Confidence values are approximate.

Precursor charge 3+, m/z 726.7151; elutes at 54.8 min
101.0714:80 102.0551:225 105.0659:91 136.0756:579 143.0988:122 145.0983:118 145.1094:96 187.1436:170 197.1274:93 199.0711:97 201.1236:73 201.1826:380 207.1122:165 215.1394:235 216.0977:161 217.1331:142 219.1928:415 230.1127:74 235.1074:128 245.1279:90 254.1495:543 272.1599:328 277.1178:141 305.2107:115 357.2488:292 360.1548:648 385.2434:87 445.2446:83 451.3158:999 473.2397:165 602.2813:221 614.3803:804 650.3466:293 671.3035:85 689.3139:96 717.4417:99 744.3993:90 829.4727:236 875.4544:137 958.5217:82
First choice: ITGLPFDLESFESQYK(+304.21)
Reliability: 0.99
Other contenders: none
Modified residues: an iTRAQ 8-plex tag on K16
Precursor mass error: +1.6 ppm
Share of listed intensity explained: 76%
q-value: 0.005
Taxon: Penaeus vannamei
Precursor neutral mass: 2177.123 Da
Annotation:
101.0714 80 immonium Q
102.0551 225 immonium E
105.0659 91 n/a
136.0756 579 immonium Y
143.0988 122 n/a
145.0983 118 n/a
145.1094 96 n/a
187.1436 170 a2
197.1274 93 b2-H2O
199.0711 97 n/a
201.1236 73 n/a
201.1826 380 n/a
207.1122 165 internal-SF-CO
215.1394 235 b2
216.0977 161 internal-SQ
217.1331 142 internal-PF-CO
219.1928 415 n/a
230.1127 74 n/a
235.1074 128 internal-SF
245.1279 90 internal-PF
254.1495 543 b3-H2O
272.1599 328 b3
277.1178 141 internal-FE
305.2107 115 tag ion
357.2488 292 a4
360.1548 648 internal-PFD
385.2434 87 b4
445.2446 83 n/a
451.3158 999 y1
473.2397 165 internal-LPFD
602.2813 221 internal-PFDLE
614.3803 804 y2
650.3466 293 n/a
671.3035 85 n/a
689.3139 96 internal-PFDLES
717.4417 99 n/a
744.3993 90 b7
829.4727 236 y4
875.4544 137 n/a
958.5217 82 y5

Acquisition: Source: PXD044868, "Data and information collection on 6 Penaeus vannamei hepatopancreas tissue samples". Species of origin: Penaeus vannamei. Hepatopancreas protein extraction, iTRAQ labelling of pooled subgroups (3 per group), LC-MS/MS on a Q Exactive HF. The digest was prepared with trypsin. These spectra were measured on Q Exactive HF.